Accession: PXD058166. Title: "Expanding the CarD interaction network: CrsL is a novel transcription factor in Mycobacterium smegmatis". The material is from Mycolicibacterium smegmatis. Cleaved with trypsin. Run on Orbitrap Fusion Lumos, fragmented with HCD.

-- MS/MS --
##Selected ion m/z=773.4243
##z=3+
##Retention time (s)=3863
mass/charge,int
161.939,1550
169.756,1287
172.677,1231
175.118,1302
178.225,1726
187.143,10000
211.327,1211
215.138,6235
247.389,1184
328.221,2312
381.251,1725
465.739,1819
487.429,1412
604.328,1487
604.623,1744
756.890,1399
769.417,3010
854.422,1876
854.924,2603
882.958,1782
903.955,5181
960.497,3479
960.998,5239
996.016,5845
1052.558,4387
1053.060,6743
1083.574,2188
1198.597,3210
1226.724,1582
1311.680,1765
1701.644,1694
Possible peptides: {"TLIALVMQHLDNSITTYTKR": "almost certain"}
Chemical formula: C102H172N28O31S
Bond coverage: 10 of 19
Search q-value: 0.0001
Source protein: Cholesterol oxidase (MSMEG_1604, A0QSU5)
Organism: Mycolicibacterium smegmatis
Neutral mass: 2317.251 Da
Order taken from the database: T1-L2, M7-H9, N12-I14, T15-K19
Identified fragments:
| m/z | ion |
|---|---|
| 175.118 | y1 |
| 187.143 | a2 |
| 215.138 | b2 |
| 328.221 | b3 |
| 381.251 | b4-H2O |
| 769.417 | y6 |
| 854.422 | y14²⁺ |
| 854.924 | y14²⁺+i |
| 903.955 | y15²⁺ |
| 960.497 | y16²⁺ |
| 960.998 | y16²⁺+i |
| 996.016 | y17²⁺ |
| 1052.558 | y18²⁺ |
| 1053.060 | y18²⁺+i |
| 1083.574 | y9 |
| 1198.597 | y10 |
| 1311.680 | y11 |